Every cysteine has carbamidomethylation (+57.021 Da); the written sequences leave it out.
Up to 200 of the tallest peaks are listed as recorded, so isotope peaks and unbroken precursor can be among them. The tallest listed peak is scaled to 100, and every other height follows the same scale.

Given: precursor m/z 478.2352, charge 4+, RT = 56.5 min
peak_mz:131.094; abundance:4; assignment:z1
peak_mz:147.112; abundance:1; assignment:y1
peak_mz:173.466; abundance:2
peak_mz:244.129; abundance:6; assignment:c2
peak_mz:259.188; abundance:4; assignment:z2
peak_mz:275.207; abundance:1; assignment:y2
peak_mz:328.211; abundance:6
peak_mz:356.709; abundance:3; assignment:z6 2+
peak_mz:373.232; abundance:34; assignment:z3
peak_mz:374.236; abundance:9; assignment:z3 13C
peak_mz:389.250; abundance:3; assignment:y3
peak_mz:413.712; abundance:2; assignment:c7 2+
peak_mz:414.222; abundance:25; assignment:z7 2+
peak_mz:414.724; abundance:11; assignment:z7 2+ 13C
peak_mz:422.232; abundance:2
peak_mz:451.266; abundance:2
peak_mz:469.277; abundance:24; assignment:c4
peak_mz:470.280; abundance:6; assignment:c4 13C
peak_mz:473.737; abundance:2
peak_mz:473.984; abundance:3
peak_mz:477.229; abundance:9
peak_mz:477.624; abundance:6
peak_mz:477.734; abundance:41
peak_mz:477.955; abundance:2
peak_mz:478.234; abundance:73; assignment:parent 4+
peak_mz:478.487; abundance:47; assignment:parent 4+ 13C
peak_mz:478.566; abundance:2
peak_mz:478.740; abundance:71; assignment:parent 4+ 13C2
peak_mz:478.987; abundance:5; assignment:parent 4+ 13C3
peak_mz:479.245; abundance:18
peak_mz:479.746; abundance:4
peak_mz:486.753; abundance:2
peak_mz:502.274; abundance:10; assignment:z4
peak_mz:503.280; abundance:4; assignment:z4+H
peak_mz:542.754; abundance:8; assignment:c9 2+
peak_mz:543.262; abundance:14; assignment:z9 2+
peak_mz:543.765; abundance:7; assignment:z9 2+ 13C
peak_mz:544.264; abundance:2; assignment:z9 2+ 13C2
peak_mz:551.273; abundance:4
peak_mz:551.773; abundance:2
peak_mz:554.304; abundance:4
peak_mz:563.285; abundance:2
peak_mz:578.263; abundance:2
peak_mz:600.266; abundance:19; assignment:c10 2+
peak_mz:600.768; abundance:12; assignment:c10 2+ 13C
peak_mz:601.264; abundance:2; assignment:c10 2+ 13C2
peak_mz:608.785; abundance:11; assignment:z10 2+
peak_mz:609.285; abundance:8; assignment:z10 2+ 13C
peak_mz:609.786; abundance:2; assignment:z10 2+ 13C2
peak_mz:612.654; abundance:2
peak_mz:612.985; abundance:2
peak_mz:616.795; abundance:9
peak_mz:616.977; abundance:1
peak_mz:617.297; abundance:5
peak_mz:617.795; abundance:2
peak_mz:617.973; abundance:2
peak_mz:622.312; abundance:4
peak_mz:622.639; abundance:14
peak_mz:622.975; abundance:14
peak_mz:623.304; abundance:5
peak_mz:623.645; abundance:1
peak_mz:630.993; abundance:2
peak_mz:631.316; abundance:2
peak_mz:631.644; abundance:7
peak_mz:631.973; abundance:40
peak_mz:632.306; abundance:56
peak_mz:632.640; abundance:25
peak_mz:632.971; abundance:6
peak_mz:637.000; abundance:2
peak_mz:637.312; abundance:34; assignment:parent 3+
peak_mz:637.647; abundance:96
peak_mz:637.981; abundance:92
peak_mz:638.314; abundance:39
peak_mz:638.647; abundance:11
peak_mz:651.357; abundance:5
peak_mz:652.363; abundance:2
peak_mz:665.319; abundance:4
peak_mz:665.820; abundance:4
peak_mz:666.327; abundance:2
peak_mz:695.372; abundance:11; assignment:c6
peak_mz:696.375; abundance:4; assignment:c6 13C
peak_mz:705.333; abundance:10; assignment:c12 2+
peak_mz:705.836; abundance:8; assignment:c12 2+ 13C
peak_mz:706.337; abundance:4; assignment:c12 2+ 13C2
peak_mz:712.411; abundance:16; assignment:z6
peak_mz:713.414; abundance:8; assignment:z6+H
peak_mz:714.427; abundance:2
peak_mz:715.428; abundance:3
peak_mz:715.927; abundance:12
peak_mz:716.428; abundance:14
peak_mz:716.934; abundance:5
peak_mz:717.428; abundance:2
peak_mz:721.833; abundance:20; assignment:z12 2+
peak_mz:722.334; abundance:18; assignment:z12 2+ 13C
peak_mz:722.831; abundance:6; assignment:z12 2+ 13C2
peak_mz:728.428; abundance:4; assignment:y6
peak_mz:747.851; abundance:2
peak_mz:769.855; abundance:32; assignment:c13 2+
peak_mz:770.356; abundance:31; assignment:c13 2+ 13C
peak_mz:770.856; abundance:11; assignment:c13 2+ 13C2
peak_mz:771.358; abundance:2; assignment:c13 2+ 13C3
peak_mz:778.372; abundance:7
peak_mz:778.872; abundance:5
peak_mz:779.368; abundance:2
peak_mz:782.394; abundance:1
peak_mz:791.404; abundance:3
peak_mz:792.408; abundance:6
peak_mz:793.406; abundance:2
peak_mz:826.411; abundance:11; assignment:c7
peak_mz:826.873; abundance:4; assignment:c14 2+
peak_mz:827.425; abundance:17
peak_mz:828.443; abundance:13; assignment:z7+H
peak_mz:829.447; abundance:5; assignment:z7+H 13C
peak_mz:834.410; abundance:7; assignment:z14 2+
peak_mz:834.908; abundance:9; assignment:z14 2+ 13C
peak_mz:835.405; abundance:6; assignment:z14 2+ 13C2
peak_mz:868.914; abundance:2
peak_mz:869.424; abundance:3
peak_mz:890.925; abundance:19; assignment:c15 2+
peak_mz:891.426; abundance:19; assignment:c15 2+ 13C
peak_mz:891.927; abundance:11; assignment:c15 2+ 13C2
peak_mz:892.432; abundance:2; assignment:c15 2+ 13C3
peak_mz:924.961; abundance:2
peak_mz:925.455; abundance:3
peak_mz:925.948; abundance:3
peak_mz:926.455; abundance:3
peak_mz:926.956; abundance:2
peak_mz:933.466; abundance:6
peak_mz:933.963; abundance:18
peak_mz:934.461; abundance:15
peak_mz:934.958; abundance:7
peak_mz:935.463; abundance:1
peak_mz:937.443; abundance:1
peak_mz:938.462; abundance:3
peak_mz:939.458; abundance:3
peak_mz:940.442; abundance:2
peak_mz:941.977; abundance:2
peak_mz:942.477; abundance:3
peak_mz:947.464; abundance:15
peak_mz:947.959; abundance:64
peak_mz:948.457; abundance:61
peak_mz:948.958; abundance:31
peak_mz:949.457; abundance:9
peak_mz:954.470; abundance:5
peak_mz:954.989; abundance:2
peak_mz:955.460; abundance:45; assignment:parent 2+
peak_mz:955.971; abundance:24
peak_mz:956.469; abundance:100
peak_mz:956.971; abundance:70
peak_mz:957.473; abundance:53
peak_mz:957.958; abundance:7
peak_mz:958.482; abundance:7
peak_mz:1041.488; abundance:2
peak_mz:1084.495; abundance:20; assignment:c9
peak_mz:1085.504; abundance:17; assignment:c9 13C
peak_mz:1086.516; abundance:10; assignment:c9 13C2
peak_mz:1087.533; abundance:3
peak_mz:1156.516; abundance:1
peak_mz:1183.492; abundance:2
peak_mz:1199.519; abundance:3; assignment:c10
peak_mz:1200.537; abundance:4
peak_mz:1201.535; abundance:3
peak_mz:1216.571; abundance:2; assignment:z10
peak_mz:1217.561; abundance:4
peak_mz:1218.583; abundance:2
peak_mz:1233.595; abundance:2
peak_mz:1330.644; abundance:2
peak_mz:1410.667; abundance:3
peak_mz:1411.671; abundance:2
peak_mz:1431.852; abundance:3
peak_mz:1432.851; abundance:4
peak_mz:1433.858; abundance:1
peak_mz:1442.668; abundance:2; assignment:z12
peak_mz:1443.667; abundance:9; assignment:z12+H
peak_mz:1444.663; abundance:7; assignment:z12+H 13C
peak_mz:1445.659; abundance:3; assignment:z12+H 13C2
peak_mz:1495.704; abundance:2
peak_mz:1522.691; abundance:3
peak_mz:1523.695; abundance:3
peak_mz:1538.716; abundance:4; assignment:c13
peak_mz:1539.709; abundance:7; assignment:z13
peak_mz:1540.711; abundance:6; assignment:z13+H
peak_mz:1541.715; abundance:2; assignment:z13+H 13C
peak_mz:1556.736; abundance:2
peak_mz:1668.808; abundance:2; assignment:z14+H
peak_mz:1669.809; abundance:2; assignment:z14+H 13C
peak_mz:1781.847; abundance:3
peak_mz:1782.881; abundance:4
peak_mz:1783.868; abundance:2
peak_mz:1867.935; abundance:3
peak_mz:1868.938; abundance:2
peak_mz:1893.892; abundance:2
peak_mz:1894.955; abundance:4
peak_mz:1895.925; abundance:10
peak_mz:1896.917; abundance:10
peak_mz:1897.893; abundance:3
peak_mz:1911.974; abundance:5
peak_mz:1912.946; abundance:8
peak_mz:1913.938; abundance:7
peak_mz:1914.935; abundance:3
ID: EPKPEPMEEDLPENKK (99%)
PTMs: none; Elemental formula: C82H132N20O30S; Theoretical neutral mass: 1908.9139 Da; Source protein: Stress-induced-phosphoprotein 1 (Stip1, Q60864); Residues the ladder does not order: E1-P2, E5-P6, L11-P12

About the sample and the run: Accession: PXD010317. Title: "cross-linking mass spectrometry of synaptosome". The sample was prepared from Mus musculus. Conditions of this sample: run type: fraction series; strain: C57BL/6; material: hippocampus; extract: synaptosome fraction; treatment: DSSO cross-linking; fraction: SCX fraction 17. Protein digestion was performed with trypsin. Acquisition details: instrument LTQ Orbitrap Elite, fragmentation ETD.